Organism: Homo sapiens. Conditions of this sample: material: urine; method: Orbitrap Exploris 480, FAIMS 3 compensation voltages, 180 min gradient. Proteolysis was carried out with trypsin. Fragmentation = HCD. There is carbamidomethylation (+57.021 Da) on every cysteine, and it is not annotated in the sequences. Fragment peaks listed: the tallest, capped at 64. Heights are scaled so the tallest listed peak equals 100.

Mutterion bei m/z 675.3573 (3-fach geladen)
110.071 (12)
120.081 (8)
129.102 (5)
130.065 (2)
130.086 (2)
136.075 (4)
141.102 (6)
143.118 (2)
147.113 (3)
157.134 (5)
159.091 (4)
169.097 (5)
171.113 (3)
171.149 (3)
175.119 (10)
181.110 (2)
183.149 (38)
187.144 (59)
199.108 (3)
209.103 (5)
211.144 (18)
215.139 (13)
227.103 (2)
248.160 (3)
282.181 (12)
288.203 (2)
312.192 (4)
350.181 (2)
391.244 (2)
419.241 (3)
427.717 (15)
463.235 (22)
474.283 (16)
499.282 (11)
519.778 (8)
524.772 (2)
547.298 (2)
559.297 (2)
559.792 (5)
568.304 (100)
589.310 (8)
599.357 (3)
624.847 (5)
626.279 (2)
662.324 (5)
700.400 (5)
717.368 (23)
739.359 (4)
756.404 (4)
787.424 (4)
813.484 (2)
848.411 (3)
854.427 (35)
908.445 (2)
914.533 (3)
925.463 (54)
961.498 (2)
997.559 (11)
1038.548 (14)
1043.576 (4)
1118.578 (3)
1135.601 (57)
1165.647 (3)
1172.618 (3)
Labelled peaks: 183.149 (a2), 211.144 (b2), 110.071 (imm H), 129.102 (y1-H2O), 700.400 (y6), 739.359 (b7), 312.192 (b3), 756.404 (y13^2), 1043.576 (y9), 248.160 (y2), 147.113 (y1), 1172.618 (y10), 599.357 (y5), 914.533 (y8), 813.484 (y7), 130.086 (y1-NH3)
Top candidate: IPTNSPELEETLTHTITK
Estimated confidence: near certain
PTMs: none; Monoisotopic mass: 2023.0474 Da; Precursor mass error: +1.3 ppm; Cleavages seen: 12 of 17; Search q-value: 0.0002; Stretches of unproven order: I1-P2, N4-S5, P6-E7, H14-I16